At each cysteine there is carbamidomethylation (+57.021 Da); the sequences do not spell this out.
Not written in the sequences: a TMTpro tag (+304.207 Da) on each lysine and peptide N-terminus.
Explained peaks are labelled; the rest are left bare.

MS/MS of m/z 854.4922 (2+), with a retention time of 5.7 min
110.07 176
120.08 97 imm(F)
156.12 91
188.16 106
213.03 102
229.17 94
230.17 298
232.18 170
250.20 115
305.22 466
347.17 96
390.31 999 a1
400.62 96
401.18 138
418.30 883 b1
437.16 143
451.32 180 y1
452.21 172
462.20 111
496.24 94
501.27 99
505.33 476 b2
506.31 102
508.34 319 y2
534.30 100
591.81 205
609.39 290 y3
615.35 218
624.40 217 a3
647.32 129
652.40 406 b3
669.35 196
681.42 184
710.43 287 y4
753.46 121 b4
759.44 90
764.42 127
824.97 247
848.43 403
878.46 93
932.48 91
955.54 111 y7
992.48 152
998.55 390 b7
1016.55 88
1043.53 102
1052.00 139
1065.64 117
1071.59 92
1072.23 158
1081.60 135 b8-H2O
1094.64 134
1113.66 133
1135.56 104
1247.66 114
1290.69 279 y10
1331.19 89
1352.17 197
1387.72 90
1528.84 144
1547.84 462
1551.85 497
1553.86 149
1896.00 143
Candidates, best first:
1) ISFTGSTTTGK (almost certain, 99%)
Modified residues: only the fixed ones
Formula: C63[13C]14H128N14[15N]4O24
Calculated monoisotopic mass: 1706.9700 Da
Error: -0.1 ppm
Intensity explained: 40%
Bond coverage: 8 of 10
Protein: Succinate-semialdehyde dehydrogenase, mitochondrial (ALDH5A1, P51649)
Precursor neutral mass: 1706.970 Da
Order not fixed by the main ion series: G5-T7

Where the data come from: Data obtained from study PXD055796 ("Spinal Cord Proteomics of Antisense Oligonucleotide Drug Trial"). Sample species: Homo sapiens. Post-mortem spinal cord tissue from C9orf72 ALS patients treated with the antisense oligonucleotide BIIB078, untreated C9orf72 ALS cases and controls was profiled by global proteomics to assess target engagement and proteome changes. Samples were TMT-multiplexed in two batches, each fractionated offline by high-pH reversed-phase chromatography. Recorded for this sample: run type: fraction series; material: spinal cord tissue; extract: high-pH reversed-phase peptide fraction; fraction: 25. The digest was prepared with trypsin. Mass spectrometer Orbitrap Astral, fragmentation HCD.